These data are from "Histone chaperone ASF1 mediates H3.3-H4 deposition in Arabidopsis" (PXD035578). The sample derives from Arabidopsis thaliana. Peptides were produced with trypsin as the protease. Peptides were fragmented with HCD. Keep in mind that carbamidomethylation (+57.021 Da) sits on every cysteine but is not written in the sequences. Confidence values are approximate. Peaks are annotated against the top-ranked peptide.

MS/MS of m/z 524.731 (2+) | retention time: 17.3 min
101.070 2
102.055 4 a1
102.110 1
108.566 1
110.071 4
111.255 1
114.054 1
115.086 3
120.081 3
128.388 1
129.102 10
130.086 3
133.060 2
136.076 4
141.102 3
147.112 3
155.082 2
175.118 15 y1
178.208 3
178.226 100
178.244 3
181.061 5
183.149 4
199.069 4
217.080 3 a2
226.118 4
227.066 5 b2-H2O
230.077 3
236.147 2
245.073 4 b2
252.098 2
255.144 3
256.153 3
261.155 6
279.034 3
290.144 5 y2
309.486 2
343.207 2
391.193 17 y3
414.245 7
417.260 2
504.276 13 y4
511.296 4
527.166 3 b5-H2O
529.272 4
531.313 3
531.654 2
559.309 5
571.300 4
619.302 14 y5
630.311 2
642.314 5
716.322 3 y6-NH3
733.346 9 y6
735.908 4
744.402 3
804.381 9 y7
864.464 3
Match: EDANDITDR [almost certain]
Modifications: none
Intensity explained: 30%
Cleavages seen: 7 of 8
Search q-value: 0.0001
Measured neutral mass: 1047.447 Da
Order taken from the database: E1-D2